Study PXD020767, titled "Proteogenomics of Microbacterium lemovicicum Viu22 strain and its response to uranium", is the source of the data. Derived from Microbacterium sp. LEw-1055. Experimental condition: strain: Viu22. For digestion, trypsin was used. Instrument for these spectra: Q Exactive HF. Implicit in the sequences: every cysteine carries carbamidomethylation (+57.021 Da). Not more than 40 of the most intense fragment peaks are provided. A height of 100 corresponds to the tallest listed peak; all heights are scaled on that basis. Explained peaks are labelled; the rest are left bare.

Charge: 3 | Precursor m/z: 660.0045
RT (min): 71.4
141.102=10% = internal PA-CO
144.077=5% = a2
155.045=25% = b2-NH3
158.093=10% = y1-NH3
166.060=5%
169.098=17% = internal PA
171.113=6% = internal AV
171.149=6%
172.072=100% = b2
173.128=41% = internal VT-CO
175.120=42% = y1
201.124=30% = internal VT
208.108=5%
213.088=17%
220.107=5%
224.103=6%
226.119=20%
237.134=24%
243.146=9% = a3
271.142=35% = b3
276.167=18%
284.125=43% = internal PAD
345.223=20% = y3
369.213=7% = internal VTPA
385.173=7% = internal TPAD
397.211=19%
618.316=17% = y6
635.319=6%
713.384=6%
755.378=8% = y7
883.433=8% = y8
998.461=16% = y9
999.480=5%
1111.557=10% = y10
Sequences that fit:
  GNVVTPADILDQHGTDAVR 99%
Modifications: none; Chemical formula: C83H136N26O30; Theoretical neutral mass: 1976.9916 Da; Precursor mass error: +0.1 ppm; Intensity explained: 76%; Bond coverage: 9 of 18